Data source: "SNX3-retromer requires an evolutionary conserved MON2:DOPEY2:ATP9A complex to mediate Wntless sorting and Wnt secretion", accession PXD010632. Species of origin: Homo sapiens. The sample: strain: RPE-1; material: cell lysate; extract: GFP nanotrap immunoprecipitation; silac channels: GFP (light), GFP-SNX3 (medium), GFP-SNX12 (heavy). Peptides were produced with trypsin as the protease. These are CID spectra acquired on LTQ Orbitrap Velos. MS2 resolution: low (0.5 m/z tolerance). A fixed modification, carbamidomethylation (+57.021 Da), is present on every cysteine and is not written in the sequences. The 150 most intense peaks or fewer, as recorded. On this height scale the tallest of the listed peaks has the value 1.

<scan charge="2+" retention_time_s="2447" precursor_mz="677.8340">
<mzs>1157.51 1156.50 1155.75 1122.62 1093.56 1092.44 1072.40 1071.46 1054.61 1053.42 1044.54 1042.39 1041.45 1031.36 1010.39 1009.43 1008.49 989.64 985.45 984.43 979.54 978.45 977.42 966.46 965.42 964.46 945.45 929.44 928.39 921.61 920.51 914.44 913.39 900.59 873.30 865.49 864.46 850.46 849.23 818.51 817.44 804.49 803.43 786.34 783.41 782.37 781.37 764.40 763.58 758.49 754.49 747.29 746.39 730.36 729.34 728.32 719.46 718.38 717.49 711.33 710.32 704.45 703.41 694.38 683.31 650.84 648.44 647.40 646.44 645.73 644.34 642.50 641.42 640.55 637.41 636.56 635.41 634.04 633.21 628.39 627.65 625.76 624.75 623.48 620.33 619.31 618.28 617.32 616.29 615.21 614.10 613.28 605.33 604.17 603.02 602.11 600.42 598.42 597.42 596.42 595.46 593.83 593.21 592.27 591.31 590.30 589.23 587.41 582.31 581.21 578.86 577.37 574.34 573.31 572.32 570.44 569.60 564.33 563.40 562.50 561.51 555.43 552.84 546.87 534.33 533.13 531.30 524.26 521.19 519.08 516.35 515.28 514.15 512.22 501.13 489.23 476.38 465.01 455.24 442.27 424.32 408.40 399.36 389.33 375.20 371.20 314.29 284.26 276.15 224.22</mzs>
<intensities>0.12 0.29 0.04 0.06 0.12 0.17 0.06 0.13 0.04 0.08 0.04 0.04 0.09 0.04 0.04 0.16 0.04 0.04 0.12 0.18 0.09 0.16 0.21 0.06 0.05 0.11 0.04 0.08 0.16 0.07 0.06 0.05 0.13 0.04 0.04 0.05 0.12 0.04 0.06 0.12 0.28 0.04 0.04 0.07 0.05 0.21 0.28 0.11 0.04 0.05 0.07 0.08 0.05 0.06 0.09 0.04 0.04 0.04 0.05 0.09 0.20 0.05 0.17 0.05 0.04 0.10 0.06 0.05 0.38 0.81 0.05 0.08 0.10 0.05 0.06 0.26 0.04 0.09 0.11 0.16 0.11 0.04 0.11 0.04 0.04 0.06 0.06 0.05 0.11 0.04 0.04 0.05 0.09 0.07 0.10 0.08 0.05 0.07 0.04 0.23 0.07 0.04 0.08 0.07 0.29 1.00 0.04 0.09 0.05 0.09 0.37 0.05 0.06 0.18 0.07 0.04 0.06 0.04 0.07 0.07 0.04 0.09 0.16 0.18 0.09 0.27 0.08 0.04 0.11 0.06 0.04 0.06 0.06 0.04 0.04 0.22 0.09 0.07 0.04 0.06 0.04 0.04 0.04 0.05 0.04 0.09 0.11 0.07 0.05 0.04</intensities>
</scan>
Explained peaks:
- 371.20: y3 +SK[Label:13C(6)15N(2)]E
- 442.27: y4 +A
- 573.31: y5 +M
- 710.32: y6 +H
- 781.37: y7 +A
- 928.39: y8 +M[Oxidation]
- 1041.45: y9 +L
- 1156.50: y10 +D
- 578.86: y10^2
- 628.39: y11^2 +V
- 314.29: b3 +VVD
- 913.39: b8
- 984.43: b9 +A
- 1071.46: b10 +S
- 764.40: b7-H2O
- 966.46: b9-H2O
- 711.33: y6 isotope
- 914.44: b8 isotope
- 929.44: y8 isotope
- 985.45: b9 isotope
- 1042.39: y9 isotope
- 1072.40: b10 isotope
- 1157.51: y10 isotope
Interpretation: VVDLM[Oxidation]AHMASK[Label:13C(6)15N(2)]E - almost certain, 99%
Modified residues: oxidation on M5 and a heavy SILAC label on K11 | Elemental formula: C50[13C]6H95N13[15N]2O19S2 | Cleavages seen: 10 of 11 | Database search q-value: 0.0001 | Taxon: Homo sapiens | Observed mass: 1353.653 Da | Order taken from the database: K11-E12